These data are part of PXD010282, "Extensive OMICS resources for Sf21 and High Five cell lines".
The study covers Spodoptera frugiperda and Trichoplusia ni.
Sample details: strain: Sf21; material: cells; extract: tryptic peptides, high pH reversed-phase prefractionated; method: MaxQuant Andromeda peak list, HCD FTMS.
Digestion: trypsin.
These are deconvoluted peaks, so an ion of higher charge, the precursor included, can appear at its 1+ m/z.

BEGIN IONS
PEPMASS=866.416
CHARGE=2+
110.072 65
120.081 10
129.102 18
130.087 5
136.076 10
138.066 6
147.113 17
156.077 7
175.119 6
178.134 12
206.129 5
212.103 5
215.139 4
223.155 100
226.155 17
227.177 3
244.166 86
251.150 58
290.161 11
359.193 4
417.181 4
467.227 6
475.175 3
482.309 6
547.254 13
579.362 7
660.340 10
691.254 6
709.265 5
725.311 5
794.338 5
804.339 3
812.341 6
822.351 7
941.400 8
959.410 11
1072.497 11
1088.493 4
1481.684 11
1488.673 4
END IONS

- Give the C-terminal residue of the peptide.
  Lysine (K)

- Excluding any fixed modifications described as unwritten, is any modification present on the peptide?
  No, nothing to report.

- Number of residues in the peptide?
  A total of 15 residues.

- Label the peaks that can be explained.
  147.113 (y1), 244.166 (y2), 359.193 (y3), 547.254 (y5), 660.340 (y6), 1481.684 (y13), 251.150 (b2), 467.227 (b4), 725.311 (b6), 812.341 (b7), 959.410 (b8), 1072.497 (b9), 1488.673 (b13), 129.102 (y1-H2O), 130.087 (y1-NH3), 226.155 (y2-H2O), 794.338 (b7-H2O), 941.400 (b8-H2O), 223.155 (a2), 215.139 (IT internal), 227.177 (IL internal), 417.181 (LGMD internal), 110.072 (imm(H)), 120.081 (imm(F))

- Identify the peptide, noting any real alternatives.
  HITDEESFILGMDPK
Match probability: 0.99
Other candidates: none in contention

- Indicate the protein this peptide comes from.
  DNA-directed RNA polymerase subunit (LOC118270285, A0A2H1W8D6, Spodoptera frugiperda), residues 217 to 231; it is shared, with other genes numbering 1.

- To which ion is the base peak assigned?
  The signal at m/z 223.155 is annotated a2: the first 2 residues (HI), charge 1+, minus CO.

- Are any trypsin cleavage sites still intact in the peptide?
  None were missed.

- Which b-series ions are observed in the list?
  b2, b4, b6, b7, b8, b9 and b13.